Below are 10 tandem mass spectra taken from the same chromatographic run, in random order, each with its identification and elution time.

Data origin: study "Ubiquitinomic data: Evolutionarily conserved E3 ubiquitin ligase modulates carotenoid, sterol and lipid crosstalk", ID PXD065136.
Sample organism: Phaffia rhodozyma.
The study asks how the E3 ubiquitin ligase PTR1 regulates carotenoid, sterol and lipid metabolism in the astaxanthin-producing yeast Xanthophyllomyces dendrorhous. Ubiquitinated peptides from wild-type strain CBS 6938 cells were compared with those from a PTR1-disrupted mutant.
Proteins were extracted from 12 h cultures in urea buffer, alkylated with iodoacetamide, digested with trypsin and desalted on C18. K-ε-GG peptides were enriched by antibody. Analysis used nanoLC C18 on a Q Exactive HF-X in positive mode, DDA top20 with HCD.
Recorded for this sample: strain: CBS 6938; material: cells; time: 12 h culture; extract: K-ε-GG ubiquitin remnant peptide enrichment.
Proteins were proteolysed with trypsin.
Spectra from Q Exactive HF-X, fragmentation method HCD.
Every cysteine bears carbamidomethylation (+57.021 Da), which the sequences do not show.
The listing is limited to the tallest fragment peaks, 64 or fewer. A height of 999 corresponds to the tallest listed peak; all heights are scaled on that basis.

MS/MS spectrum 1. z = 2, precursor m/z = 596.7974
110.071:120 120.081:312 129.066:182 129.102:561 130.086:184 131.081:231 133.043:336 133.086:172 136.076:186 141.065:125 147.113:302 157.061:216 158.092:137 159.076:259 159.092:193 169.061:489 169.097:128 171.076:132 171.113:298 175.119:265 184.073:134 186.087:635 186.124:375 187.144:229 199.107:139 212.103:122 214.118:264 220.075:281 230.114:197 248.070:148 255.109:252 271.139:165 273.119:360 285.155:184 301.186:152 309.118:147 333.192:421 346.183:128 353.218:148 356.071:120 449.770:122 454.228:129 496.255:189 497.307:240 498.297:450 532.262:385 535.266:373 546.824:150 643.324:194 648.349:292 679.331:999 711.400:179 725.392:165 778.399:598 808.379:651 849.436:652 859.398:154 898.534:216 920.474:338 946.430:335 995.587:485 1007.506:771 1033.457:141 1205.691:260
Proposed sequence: GQSAAVFWNGR (secure, 99%)
Peak assignments: 120.081: F immonium, 158.092: a2, 159.092: W immonium, 169.061: b2-NH3, 175.119: y1, 186.087: b2, 212.103: int(SAA-H2O), 230.114: int(SAA), 255.109: b3-H2O, 273.119: b3, 346.183: y3, 496.255: b6-H2O, 532.262: y4, 643.324: b7-H2O, 679.331: y5, 778.399: y6, 849.436: y7, 920.474: y8, 1007.506: y9
RT: 58.8 min

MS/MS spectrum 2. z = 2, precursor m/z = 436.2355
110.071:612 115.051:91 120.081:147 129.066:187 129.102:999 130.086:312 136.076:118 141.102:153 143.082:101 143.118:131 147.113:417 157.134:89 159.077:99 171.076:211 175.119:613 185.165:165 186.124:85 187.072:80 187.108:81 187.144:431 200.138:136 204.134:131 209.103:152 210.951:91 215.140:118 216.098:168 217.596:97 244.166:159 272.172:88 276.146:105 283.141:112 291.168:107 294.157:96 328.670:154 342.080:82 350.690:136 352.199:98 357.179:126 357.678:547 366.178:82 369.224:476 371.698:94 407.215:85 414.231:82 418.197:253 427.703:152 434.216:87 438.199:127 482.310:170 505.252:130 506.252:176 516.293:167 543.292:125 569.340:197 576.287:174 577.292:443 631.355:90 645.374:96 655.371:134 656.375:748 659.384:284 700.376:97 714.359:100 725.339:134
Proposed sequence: TNSSLPPR (secure, 99%)
Peak assignments: 175.119: y1, 216.098: b2, 272.172: y2, 352.199: y3-NH3, 369.224: y3, 482.310: y4, 569.340: y5, 656.375: y6
RT: 15.0 min

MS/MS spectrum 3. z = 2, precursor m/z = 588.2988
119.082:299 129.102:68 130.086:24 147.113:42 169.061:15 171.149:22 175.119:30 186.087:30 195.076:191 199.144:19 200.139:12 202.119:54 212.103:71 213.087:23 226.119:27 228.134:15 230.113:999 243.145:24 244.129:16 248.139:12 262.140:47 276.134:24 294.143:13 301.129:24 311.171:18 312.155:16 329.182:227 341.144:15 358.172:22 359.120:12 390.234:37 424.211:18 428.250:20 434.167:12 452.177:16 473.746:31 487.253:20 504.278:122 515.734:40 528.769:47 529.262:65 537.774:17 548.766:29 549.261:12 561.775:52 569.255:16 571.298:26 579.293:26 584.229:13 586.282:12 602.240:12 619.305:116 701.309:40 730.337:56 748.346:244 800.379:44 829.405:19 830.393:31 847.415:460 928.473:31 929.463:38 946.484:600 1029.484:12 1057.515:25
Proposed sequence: TQVVEDNKDK (secure, 99%)
Peak assignments: 129.102: y1-H2O, 130.086: y1-NH3, 147.113: y1, 171.149: int(VV-CO), 199.144: int(VV), 200.139: int(QV-CO), 202.119: a2, 212.103: b2-H2O, 213.087: b2-NH3, 228.134: int(QV), 230.113: b2, 243.145: int(NK), 244.129: y2-H2O, 262.140: y2, 311.171: b3-H2O, 312.155: b3-NH3, 329.182: b3, 358.172: int(DNK), 359.120: int(EDN), 390.234: y3, 424.211: y7++, 428.250: b4, 473.746: y8++, 487.253: y4-NH3, 504.278: y4, 528.769: y9-H2O++, 529.262: y9-NH3++, 537.774: y9++, 579.293: parent-H2O++, 619.305: y5, 730.337: y6-H2O, 748.346: y6, 829.405: y7-H2O, 830.393: y7-NH3, 847.415: y7, 928.473: y8-H2O, 929.463: y8-NH3, 946.484: y8, 1029.484: b9, 1057.515: y9-NH3
RT: 7.2 min

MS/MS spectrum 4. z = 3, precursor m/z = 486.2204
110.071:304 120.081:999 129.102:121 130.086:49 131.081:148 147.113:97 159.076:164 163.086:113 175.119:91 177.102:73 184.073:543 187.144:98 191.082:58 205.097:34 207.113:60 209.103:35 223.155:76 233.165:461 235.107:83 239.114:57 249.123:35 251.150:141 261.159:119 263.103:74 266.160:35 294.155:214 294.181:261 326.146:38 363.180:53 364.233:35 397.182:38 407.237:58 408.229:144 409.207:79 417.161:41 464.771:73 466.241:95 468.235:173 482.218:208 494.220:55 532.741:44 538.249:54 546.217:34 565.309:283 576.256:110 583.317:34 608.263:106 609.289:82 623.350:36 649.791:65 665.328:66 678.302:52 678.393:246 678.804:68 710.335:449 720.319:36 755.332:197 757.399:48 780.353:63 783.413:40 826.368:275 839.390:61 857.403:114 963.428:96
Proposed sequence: TGFSTHAFNMGMR (secure, 99%)
Peak assignments: 110.071: H immonium, 120.081: F immonium, 131.081: a2, 159.076: b2, 175.119: y1, 326.146: int(STH), 363.180: y3, 397.182: int(STHA), 482.218: b9++, 494.220: b5, 532.741: y9++, 608.263: y5, 649.791: y11++, 678.302: y12++, 678.804: y12++ isotope, 755.332: y6, 826.368: y7, 963.428: b9
Another precursor seems to contribute: LFTAEDFK/2 at m/z 485.75, with 147.113: y1, 261.159: b2, 294.181: y2, 409.207: y3, 538.249: y4, 609.289: y5, 710.335: y6, 857.403: y7
RT: 64.1 min

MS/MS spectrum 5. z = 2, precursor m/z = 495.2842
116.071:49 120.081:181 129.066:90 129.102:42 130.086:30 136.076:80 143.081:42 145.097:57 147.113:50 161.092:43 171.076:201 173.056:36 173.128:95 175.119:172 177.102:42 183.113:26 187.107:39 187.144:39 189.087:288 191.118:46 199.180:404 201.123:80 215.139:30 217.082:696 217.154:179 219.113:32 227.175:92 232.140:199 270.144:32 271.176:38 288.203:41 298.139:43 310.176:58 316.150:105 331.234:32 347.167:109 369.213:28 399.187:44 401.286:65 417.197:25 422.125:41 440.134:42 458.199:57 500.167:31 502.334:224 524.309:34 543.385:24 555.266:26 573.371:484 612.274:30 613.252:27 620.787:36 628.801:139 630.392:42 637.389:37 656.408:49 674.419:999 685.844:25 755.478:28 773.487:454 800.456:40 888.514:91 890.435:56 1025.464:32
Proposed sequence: TDVTATLLR (secure, 99%)
Peak assignments: 173.128: int(VT-CO), 175.119: y1, 183.113: int(VT-H2O), 187.144: int(TL-CO), 189.087: a2, 199.180: int(LL-CO), 201.123: int(VT), 215.139: int(TL), 217.082: b2, 227.175: int(LL), 271.176: y2-NH3, 288.203: y2, 298.139: b3-H2O, 316.150: b3, 399.187: b4-H2O, 401.286: y3, 417.197: b4, 502.334: y4, 573.371: y5, 656.408: y6-H2O, 674.419: y6, 755.478: y7-H2O, 773.487: y7, 888.514: y8
RT: 57.3 min

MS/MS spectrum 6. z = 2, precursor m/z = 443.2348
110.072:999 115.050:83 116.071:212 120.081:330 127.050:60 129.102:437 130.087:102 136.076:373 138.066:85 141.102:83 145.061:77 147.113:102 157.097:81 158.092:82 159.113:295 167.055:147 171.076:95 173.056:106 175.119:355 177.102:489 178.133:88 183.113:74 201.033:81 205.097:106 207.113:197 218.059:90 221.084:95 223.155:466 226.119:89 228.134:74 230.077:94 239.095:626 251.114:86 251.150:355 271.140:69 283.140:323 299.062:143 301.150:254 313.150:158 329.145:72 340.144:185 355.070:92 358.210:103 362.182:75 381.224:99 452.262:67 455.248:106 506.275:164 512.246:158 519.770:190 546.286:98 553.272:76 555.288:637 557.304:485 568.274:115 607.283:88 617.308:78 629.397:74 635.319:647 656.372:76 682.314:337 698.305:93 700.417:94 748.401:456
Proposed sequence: HLESMIR (secure, 98%)
Peak assignments: 110.072: H immonium, 158.092: y1-NH3, 175.119: y1, 223.155: a2, 251.150: b2, 362.182: b3-H2O, 506.275: y4, 617.308: y5-H2O, 635.319: y5, 748.401: y6
RT: 25.3 min

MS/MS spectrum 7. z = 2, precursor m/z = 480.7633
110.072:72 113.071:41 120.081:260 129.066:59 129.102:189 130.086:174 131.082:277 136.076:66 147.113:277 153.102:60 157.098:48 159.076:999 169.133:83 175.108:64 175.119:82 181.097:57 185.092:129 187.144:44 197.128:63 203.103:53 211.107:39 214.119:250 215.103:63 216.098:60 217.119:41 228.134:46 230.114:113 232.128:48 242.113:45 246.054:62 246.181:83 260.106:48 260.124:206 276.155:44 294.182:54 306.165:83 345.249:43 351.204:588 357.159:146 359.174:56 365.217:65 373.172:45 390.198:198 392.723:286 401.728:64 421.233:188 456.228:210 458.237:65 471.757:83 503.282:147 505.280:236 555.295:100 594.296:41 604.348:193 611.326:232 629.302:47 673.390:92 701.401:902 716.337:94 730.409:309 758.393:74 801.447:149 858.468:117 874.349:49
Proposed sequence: TGTPVCVVK (secure, 99%)
Peak assignments: 129.102: y1-H2O, 130.086: y1-NH3, 131.082: a2, 147.113: y1, 159.076: b2, 169.133: int(PV-CO), 197.128: int(PV), 232.128: a3, 242.113: b3-H2O, 246.181: y2, 260.106: int(VC), 260.124: b3, 345.249: y3, 351.204: y6++, 357.159: int(PVC), 359.174: int(VCV), 392.723: y7-H2O++, 401.728: y7++, 421.233: y8-H2O++, 456.228: int(PVCV), 471.757: parent-H2O++, 505.280: y4, 555.295: int(PVCVV), 604.348: y5, 701.401: y6
RT: 27.4 min

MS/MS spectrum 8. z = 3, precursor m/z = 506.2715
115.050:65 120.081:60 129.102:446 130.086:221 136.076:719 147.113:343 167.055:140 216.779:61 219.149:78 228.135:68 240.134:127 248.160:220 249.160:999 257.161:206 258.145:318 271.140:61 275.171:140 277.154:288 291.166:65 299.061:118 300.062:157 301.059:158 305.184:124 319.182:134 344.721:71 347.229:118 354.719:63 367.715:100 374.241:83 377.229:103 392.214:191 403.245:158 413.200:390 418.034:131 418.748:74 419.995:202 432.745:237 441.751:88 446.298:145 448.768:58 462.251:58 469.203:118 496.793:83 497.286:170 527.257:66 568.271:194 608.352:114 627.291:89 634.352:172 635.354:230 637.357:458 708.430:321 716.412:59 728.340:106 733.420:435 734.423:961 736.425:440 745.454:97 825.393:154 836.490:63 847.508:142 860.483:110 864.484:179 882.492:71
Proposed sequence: ENKDVADGK(gg)VVTK (secure, 99%)
Peak assignments: 129.102: y1-H2O, 130.086: y1-NH3, 147.113: y1, 248.160: y2, 344.721: y5++, 347.229: y3, 446.298: y4, 469.203: b4-H2O, 527.257: b9-H2O++, 568.271: b5-H2O, 637.357: y11++, 745.454: y6, 860.483: y7
RT: 12.8 min

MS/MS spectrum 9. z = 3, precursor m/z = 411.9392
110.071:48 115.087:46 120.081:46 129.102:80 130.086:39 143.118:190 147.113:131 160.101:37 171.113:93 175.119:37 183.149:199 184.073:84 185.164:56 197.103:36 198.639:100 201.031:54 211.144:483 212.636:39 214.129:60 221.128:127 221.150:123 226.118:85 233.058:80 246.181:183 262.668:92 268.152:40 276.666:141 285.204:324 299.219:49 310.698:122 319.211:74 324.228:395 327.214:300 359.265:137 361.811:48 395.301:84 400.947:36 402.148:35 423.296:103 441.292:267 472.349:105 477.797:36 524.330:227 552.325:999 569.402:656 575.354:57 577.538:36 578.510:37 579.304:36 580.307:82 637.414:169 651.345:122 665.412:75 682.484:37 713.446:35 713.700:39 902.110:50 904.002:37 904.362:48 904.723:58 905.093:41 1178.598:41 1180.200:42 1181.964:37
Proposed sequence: GRLPQIPLIVK (secure, 99%)
Peak assignments: 129.102: y1-H2O, 130.086: y1-NH3, 147.113: y1, 183.149: int(LP-CO), 197.103: b2-NH3, 211.144: int(LP), 212.636: b4++, 214.129: b2, 226.118: int(PQ), 246.181: y2, 268.152: b5-NH3++, 276.666: b5++, 285.204: y5++, 299.219: a3, 324.228: int(IPL), 327.214: b3, 359.265: y3, 423.296: int(PLIV), 472.349: y4, 524.330: a5, 552.325: b5, 569.402: y5, 637.414: a6, 665.412: b6, 682.484: y6
RT: 80.1 min

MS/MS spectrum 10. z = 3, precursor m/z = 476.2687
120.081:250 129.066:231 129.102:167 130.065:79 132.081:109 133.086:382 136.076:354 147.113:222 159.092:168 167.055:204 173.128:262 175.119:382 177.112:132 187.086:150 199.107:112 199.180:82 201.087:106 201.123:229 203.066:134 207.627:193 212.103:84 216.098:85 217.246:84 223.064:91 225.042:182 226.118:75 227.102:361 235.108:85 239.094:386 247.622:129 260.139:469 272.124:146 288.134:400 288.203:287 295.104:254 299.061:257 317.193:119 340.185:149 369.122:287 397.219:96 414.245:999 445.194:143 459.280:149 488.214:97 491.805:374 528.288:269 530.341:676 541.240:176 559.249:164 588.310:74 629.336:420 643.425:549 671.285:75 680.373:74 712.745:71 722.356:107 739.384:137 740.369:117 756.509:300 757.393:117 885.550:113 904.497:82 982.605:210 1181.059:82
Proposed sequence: LSDEPELIK(gg)LR (secure, 99%)
Peak assignments: 173.128: a2, 175.119: y1, 201.123: b2, 288.203: y2, 340.185: int(PEL), 445.194: b4, 491.805: y7++, 530.341: y3, 643.425: y4, 671.285: b6, 756.509: y5, 885.550: y6, 982.605: y7
RT: 63.7 min